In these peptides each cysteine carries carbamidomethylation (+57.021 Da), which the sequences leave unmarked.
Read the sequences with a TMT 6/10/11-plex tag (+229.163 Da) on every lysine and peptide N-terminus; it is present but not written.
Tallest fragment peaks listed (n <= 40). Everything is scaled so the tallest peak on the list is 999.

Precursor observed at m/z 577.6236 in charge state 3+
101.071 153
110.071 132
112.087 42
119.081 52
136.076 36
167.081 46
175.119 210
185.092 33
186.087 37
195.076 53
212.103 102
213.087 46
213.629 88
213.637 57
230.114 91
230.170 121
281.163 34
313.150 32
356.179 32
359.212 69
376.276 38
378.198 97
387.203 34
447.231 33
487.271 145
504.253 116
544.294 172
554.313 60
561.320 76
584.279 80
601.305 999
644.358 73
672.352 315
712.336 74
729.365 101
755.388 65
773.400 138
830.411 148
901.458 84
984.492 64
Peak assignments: imm(Q) (101.071) | imm(R-NH3) (112.087) | y1 (175.119) | int(QG) (186.087) | int(QT-H2O) (212.103) | int(QT) (230.114) | cleaved tag (230.170) | y7-H2O++ (356.179) | b1 (359.212) | y4 (447.231) | b2 (487.271) | y5 (504.253) | b3 (544.294) | y6-NH3 (584.279) | y6 (601.305) | a4 (644.358) | b4 (672.352) | y7-NH3 (712.336) | y7 (729.365) | b5-H2O (755.388) | b5 (773.400) | y8 (830.411) | b6 (901.458) | b7-H2O (984.492)
Call: EQGQTQTQPGSGQR - almost certain
Molecular formula: C66[13C]4H116N23[15N]O27 | Theoretical neutral mass: 1729.8546 Da | Precursor error: -3.3 ppm | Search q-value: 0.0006 | Precursor neutral mass: 1729.849 Da | Residues the ladder does not order: S11-Q13

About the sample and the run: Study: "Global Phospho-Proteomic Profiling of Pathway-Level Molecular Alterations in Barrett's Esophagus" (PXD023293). The sample was sourced from Homo sapiens. Protein cleavage by trypsin. Measured on Q Exactive HF-X. Processing: isotope clusters collapsed and converted to charge 1; other peaks left as measured.